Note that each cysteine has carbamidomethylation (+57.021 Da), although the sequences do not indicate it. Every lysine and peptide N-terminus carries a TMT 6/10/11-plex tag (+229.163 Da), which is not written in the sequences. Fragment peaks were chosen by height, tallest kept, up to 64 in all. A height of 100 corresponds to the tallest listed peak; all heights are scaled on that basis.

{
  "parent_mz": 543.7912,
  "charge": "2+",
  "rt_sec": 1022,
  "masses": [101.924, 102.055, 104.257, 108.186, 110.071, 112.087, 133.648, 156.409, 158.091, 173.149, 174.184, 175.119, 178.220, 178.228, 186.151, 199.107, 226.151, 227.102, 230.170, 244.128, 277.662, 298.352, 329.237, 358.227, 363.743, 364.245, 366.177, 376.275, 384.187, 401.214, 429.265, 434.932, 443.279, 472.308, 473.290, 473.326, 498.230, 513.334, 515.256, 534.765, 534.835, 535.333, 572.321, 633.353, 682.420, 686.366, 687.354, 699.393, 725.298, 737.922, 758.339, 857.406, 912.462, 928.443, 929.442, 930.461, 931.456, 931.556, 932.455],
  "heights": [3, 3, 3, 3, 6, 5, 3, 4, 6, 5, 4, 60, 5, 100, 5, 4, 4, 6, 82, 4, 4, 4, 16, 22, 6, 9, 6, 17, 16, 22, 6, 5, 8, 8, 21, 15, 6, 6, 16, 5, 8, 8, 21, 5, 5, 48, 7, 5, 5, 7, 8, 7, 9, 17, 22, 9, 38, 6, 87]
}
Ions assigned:
m/z 175.119: y1
m/z 401.214: y3
m/z 515.256: y4
m/z 758.339: y6
m/z 329.237: b1
m/z 443.279: b2
m/z 572.321: b3
m/z 686.366: b4
m/z 912.462: b6
m/z 158.091: y1-NH3
m/z 384.187: y3-NH3
m/z 498.230: y4-NH3
m/z 102.055: Imm-E
m/z 112.087: Imm-R-NH3
m/z 230.170: tag ion
Peptide call: VNENPER (confidence 0.90)
Modified residues: only the fixed ones | Theoretical neutral mass: 1085.5668 Da | Precursor mass error: +0.9 ppm | Bonds covered: 5 of 6 | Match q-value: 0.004 | Source protein: Tyrosine-protein kinase Mer (Mertk, P57097) | Protein positions: 233-239 | Species: Rattus norvegicus | Residues whose order the peaks leave open: P5-E6

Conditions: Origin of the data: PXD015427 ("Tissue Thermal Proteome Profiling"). Biological source: Rattus norvegicus. Proteolytic enzyme: trypsin. Tandem mass spectra were obtained on Q Exactive by means of HCD fragmentation.